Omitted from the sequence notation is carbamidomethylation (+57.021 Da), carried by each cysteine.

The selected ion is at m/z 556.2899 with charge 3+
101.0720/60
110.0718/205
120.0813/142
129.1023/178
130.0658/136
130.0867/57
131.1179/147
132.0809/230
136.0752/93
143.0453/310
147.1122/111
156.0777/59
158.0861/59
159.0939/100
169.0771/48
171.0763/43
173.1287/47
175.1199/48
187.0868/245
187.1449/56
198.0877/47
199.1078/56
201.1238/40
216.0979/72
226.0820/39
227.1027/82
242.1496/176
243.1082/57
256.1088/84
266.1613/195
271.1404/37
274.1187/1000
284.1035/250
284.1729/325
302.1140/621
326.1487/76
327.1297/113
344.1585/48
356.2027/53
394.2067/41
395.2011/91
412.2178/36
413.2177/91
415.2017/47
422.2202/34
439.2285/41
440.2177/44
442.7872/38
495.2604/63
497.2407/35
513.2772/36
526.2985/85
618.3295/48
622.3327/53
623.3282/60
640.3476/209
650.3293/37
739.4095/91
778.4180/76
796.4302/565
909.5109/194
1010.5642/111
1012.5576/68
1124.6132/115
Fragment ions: [(274.1187, "a2"), (302.1140, "b2"), (796.4302, "y7"), (284.1729, "y2"), (284.1035, "b2-H2O"), (640.3476, "y5"), (110.0718, "imm(H)"), (266.1613, "y2-H2O"), (909.5109, "y8"), (129.1023, "y1-H2O"), (242.1496, "IQ internal"), (1124.6132, "y10"), (147.1122, "y1"), (1010.5642, "y9"), (159.0939, "imm(W)"), (413.2177, "y3"), (739.4095, "y6"), (395.2011, "y3-H2O"), (526.2985, "y4"), (326.1487, "QNT-H2O internal"), (778.4180, "y7-H2O"), (216.0979, "NT internal"), (101.0720, "imm(Q)"), (243.1082, "QN internal"), (130.0867, "y1-NH3"), (622.3327, "y5-H2O"), (618.3295, "y11-NH3²⁺"), (344.1585, "QNT internal"), (198.0877, "NT-H2O internal"), (415.2017, "b3"), (271.1404, "GVN internal")]
Best match: DWIQNTLGVNLEHK
Certainty: 0.99
Modified residues: none; Elemental formula: C74H115N21O23; Calculated mass: 1665.8475 Da; Intensity explained: 67%; Backbone bonds with an ion: 12 of 13; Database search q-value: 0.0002; Source protein: Alkyldihydroxyacetonephosphate synthase, peroxisomal (Agps, Q9EQR2); Residues: 116-129; Precursor neutral mass: 1665.848 Da; Order not shown by the fragments: D1-W2

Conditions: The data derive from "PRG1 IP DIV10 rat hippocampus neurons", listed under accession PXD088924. Origin (species): Rattus norvegicus. Sample conditions: material: primary hippocampal neurons, immunoprecipitate; time: 10 days in vitro. Digestion of the proteins employed trypsin. MS/MS acquired on Q Exactive HF-X. Processing: isotope clusters collapsed and converted to charge 1; other peaks left as measured.